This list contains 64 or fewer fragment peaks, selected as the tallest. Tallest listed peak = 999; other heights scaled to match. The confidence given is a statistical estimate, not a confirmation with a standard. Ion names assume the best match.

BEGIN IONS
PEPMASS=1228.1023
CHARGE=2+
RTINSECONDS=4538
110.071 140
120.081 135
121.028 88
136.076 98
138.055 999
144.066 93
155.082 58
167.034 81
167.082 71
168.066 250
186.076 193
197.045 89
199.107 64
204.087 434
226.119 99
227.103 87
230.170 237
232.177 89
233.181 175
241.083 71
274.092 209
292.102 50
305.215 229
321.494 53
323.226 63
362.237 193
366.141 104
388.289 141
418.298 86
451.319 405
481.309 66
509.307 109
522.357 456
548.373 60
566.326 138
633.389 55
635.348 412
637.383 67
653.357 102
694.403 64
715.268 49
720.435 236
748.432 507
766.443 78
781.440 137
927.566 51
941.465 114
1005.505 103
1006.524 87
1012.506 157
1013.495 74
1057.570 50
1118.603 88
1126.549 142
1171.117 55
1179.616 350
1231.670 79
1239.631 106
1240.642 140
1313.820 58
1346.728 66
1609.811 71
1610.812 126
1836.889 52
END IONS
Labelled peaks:
mz,ion
451.319,y1
522.357,y2
637.383,y3
694.403,y4
781.440,y5
941.465,y6
1012.506,y7
1126.549,y8
1239.631,y9
1609.811,y12
362.237,b1
509.307,b2
566.326,b3
635.348,b4-H3PO4
748.432,b5-H3PO4
1005.505,b7-H3PO4
1118.603,b8-H3PO4
1231.670,b9-H3PO4
481.309,a2
120.081,immonium F
305.215,intact tag
1240.642,y9 iso1
1610.812,y12 iso1
Putative IDs:
1. [TMTpro]-GFGS[Phospho]LPC[Carbamidomethyl]ILNAC[Carbamidomethyl]SGDAK[TMTpro] 0.99
Modifications: a TMTpro tag on the N-terminus, phosphorylation on S4, carbamidomethylation on C7, carbamidomethylation on C12 and a TMTpro tag on K17
Theoretical neutral mass: 2454.1934 Da
Precursor error: -1.4 ppm
Intensity explained: 42%
Backbone bonds with an ion: 13 of 16

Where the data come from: Organism(s): Homo sapiens. Sample conditions: strain: HEC-50B; material: cells; time: 12 days culture; extract: phosphopeptides (Fe-NTA enrichment); mixed conditions: wild type and MAPK14 knockout, 2D monolayer and 3D spheroid; fraction: 1. Proteins were cut into peptides with trypsin. Instrument: Orbitrap Exploris 480, HCD.